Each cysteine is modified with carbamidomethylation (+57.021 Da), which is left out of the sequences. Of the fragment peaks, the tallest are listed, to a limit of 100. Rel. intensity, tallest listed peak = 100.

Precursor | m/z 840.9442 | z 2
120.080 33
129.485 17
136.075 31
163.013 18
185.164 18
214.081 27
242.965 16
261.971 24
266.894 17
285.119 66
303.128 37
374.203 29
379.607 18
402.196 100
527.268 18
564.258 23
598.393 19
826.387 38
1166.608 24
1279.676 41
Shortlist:
- SGSAVIQVIYVTDNSK (0.90)
Modifications: none; Elemental formula: C73H121N19O26; Calculated monoisotopic mass: 1679.8730 Da; Precursor error: +0.5 ppm; Matched intensity: 68%; Backbone bonds with an ion: 5 of 15; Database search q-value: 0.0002; From protein: Copper acquisition factor BIM1-like domain-containing protein (TRIADDRAFT_64148, B3S475); Position in protein: 132-147; Stretches of unproven order: S1-A4, Q7-I9, Y10-V11, T12-K16
Explained peaks: immonium Y at 136.075, b_3-H2O at 214.081, b_4-H2O at 285.119, b_4 at 303.128, a_5 at 374.203, b_5 at 402.196, y_5 at 564.258, y_7 at 826.387, y_10 at 1166.608, y_11 at 1279.676

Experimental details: Taxon: Trichoplax sp. H2. Sample details: material: whole animals. The digestion used trypsin. Spectra from Q Exactive, fragmentation method HCD.